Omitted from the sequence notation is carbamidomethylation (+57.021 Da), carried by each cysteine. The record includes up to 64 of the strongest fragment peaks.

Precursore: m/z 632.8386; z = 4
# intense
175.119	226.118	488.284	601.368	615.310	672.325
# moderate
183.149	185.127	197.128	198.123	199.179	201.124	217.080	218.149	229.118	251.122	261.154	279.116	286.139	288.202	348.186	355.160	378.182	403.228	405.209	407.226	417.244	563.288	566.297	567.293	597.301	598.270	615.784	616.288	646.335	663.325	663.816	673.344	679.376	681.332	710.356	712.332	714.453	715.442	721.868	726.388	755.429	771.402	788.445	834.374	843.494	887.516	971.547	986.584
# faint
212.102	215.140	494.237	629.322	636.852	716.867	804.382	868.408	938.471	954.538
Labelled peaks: 175.119 is y(1), 288.202 is y(2), 417.244 is y(3), 488.284 is y(4), 601.368 is y(5), 714.453 is y(6), 843.494 is y(7), 971.547 is y(8), 563.288 is b(5), 681.332 is b(13)^2+, 954.538 is y(8)-NH3, 672.325 is b(13)-H2O^2+, 721.868 is b(14)-H2O^2+, 183.149 is a(2), 355.160 is internal PQE
Potential peptides:
1) IPNTHLVMHGSSSVPQELLAEIR	90%
Chemical formula: C110H182N32O34S; Calculated monoisotopic mass: 2527.3217 Da; Mass error: +1.4 ppm; Share of listed intensity explained: 33%; Bonds covered: 10 of 22; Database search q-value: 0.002; Measured neutral mass: 2527.325 Da; Order not fixed by the main ion series: I1-H5, L6-S13, V14-P15

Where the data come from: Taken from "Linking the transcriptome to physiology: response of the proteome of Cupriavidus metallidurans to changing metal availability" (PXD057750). Taxon: Cupriavidus metallidurans CH34. The sample: medium: Tris-buffered mineral salt medium with sodium gluconate. The sample was digested using trypsin. Setup: Orbitrap Exploris 480, HCD.